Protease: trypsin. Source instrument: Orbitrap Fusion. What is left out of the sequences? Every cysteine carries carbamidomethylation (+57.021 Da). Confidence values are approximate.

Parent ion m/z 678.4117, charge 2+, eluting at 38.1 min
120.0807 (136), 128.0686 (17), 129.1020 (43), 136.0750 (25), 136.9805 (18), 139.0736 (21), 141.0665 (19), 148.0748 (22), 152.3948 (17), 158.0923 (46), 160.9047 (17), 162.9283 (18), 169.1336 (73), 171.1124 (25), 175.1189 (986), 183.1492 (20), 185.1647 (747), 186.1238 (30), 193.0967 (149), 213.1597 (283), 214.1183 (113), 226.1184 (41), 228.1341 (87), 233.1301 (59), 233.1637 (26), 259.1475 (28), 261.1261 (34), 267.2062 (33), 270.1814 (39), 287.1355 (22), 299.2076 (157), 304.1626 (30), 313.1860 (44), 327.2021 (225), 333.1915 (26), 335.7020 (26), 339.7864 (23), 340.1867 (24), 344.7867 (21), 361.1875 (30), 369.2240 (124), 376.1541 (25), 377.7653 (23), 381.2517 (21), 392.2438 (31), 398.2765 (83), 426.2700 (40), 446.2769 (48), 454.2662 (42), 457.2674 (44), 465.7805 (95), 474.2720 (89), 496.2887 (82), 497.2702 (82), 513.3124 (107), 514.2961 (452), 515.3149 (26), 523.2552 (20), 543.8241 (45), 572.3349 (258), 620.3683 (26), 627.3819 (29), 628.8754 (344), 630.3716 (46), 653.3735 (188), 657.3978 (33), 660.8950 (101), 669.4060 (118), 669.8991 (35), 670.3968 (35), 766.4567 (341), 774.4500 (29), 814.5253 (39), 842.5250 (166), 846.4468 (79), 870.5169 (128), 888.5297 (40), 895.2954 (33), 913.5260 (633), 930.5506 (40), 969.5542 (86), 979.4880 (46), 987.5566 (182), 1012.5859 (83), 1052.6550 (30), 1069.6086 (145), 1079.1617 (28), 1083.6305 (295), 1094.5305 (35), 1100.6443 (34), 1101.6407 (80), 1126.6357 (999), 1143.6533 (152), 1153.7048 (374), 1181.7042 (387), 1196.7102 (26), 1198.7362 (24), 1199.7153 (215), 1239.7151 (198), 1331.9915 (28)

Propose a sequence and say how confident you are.
VLGGVFLRPLER
Posterior probability: 99%
Competing matches: none

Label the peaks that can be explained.
y1 +R	175.1189
y2 +E	304.1626
y4 +PL	514.2961
y5 +R	670.3968
y6^2 +L	392.2438
y7 +F	930.5506
y7^2	465.7805
y8^2 +V	515.3149
y9^2 +G	543.8241
y10 +G	1143.6533
y10^2	572.3349
y11^2 +L	628.8754
b2 +VL	213.1597
b3 +G	270.1814
b4 +G	327.2021
b5 +V	426.2700
b8 +FLR	842.5250
b10 +PL	1052.6550
b11 +E	1181.7042
y1-17	158.0923
y2-17	287.1355
y4-18	496.2887
y4-17	497.2702
y5-17	653.3735
y6-17	766.4567
y7-17	913.5260
y7-17^2	457.2674
y8-17	1012.5859
y9-17	1069.6086
y10-17	1126.6357
y11-17	1239.7151
y11-17^2	620.3683
a2	185.1647
a4	299.2076
a5	398.2765
a8	814.5253
a11	1153.7048
prec-18^2	669.4060
prec-17^2	669.8991
LG internal	171.1124
GGV internal	214.1183
LGG internal	228.1341
PLE internal	340.1867
GGVF internal	361.1875
imm(F)	120.0807

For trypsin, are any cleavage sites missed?
No.